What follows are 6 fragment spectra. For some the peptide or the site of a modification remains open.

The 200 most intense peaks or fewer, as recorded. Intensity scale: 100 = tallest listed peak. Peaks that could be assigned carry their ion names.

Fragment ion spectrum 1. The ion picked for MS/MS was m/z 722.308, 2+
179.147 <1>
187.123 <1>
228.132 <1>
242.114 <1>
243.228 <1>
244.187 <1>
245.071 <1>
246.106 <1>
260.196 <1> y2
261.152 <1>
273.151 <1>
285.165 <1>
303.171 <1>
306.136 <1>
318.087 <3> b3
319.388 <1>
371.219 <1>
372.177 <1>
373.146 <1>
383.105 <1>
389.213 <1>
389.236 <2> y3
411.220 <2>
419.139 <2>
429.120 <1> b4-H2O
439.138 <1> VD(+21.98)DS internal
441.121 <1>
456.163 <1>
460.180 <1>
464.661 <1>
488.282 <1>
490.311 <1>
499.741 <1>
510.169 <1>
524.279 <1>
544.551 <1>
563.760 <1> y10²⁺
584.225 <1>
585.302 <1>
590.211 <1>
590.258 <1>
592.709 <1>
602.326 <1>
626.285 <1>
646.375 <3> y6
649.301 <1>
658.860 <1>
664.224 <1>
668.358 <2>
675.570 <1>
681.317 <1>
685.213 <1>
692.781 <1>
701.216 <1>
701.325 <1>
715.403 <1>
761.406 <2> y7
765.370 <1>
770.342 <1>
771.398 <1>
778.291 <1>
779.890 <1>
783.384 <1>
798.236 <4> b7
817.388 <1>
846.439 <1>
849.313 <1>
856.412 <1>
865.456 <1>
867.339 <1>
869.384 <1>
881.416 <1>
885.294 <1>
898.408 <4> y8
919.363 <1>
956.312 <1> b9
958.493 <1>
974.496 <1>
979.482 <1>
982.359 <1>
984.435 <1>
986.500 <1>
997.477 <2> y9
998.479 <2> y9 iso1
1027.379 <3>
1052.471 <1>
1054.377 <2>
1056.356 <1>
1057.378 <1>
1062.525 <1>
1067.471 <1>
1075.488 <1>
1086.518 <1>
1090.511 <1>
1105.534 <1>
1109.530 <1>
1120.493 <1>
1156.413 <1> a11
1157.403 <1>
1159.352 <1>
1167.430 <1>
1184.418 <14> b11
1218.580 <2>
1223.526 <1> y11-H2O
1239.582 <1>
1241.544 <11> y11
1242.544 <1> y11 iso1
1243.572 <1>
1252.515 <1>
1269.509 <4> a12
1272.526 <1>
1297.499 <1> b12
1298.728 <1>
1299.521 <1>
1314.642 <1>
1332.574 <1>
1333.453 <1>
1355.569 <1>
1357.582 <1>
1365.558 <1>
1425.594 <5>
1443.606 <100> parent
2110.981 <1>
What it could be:
  SDDEVDDSAVELK with a sodium ion in place of a proton (+21.982 Da); the site is not settled	90%

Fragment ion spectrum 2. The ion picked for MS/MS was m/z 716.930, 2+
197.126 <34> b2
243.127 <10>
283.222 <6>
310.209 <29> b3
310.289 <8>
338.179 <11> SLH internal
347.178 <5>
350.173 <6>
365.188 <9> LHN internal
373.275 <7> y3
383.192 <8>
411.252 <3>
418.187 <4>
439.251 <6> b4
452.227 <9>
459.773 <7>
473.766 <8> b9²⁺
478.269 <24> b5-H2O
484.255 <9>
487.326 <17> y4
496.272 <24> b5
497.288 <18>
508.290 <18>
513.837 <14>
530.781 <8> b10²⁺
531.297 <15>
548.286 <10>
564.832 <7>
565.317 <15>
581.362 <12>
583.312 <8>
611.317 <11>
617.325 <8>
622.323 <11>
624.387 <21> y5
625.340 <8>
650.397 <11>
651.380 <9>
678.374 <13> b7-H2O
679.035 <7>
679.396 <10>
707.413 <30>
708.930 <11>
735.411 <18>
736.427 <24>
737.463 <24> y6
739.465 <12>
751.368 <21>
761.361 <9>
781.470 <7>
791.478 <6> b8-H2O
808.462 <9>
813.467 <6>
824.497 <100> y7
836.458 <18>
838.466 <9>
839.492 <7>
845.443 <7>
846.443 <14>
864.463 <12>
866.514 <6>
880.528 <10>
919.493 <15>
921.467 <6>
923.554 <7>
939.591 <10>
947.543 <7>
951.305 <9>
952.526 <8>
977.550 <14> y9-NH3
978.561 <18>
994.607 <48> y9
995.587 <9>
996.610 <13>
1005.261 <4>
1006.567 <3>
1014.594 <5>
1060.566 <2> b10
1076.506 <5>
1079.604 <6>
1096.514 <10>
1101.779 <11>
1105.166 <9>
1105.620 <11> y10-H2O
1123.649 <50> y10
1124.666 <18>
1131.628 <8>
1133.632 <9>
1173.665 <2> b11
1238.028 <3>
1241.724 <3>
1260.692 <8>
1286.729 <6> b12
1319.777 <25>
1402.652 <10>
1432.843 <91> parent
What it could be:
  (+26.02)-LGIEGLSLHNILK	80%

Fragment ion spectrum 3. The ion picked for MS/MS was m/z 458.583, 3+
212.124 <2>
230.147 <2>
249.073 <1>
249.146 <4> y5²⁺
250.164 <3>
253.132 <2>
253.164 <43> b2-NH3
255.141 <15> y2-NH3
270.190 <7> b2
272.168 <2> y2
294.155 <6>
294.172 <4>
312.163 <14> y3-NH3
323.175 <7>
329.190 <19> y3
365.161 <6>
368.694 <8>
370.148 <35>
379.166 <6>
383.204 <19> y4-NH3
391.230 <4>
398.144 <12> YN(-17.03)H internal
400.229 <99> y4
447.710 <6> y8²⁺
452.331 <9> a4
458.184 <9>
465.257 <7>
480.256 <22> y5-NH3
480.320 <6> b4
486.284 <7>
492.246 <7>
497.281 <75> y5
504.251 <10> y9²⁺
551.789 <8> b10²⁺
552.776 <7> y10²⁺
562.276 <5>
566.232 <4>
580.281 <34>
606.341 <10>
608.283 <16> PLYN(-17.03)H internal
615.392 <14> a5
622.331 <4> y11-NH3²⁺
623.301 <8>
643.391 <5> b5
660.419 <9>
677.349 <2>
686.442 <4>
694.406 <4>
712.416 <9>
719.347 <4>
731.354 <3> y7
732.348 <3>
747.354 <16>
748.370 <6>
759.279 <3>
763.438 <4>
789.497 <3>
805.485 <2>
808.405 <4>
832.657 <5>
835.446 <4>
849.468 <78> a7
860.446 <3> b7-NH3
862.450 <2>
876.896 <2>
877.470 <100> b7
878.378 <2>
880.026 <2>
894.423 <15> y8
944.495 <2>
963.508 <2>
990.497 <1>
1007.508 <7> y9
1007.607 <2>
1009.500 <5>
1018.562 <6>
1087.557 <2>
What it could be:
  LRPLYN(-17.03)HPAGPR	75%

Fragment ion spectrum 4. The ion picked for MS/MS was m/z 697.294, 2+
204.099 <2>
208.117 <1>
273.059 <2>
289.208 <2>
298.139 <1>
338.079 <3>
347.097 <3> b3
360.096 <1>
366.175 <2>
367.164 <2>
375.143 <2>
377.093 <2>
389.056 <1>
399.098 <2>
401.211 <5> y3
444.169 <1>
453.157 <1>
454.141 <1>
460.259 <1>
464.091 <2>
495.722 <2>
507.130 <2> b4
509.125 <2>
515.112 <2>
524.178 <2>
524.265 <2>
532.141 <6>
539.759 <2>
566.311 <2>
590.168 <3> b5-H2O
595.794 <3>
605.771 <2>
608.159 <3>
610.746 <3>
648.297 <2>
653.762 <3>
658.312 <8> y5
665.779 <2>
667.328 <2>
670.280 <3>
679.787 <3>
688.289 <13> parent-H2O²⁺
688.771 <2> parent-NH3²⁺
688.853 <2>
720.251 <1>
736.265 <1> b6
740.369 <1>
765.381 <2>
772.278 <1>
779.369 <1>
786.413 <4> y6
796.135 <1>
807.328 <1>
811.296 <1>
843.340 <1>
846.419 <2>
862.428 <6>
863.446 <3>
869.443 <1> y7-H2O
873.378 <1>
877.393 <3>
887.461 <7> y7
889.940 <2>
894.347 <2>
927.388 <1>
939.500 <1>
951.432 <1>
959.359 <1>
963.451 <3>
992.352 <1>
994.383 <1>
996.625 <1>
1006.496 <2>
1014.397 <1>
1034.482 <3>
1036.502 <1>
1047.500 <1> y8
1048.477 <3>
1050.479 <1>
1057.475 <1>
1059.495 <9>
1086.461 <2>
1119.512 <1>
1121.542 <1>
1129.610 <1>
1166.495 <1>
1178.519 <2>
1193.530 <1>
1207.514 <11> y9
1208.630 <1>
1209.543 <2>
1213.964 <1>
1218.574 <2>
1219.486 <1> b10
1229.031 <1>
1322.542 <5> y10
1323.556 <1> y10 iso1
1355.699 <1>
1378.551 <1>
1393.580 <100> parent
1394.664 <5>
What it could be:
  ADC(+57.02)C(+57.02)TKQEPER	99%
Intensity explained: 52% | Bond coverage: 8 of 10 | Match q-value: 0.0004

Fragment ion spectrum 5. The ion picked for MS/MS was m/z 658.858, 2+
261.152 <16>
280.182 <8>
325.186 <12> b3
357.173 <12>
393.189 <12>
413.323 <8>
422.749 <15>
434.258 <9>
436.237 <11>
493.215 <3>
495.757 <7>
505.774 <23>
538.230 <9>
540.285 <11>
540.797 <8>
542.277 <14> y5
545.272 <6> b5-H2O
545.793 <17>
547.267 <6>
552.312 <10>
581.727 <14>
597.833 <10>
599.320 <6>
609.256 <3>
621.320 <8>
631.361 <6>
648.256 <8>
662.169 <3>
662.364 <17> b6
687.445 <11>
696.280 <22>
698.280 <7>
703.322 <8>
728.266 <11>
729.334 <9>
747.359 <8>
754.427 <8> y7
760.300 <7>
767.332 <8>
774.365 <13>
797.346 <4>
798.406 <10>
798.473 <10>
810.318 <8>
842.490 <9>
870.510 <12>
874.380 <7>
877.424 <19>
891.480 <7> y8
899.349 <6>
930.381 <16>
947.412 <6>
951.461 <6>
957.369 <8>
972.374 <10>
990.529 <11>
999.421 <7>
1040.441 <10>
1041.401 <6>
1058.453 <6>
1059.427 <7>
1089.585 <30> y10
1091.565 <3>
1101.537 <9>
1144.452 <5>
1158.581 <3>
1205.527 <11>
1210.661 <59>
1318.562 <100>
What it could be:
  VQPTHVIHLAAM	75%

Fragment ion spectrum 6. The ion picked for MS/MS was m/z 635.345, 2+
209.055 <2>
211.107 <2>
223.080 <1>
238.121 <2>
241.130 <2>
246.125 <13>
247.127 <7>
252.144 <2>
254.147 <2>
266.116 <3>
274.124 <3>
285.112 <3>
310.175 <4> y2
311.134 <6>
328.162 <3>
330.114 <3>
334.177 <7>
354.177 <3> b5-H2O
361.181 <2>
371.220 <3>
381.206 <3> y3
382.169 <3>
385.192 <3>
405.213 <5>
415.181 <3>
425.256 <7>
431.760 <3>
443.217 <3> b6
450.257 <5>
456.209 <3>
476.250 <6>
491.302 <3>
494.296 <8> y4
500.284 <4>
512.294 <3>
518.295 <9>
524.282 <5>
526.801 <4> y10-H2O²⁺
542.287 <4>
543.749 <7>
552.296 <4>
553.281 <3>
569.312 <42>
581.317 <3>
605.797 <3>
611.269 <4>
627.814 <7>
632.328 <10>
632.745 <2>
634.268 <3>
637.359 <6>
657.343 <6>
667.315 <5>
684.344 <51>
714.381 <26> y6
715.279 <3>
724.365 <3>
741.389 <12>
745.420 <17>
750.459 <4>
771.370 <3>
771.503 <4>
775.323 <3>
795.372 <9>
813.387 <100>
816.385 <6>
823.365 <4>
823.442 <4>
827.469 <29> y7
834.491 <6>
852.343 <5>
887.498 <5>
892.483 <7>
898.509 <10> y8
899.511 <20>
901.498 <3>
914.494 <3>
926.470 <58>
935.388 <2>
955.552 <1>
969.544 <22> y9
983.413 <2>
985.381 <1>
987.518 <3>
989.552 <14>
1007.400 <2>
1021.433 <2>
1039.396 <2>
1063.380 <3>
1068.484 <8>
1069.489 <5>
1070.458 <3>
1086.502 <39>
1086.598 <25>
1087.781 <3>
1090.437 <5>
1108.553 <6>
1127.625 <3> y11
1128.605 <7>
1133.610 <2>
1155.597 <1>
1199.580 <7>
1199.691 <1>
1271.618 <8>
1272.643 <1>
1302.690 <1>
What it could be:
  AAGTAALGYLAYK	85%
Intensity explained: 14% | Bond coverage: 8 of 12 | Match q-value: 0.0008

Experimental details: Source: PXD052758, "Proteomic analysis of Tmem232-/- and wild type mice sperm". The sample comes from Mus musculus. Cleavage enzyme: trypsin. Instrument of acquisition: timsTOF Pro. Fragment m/z values are singly charged equivalents where a charge could be assigned, and as recorded otherwise.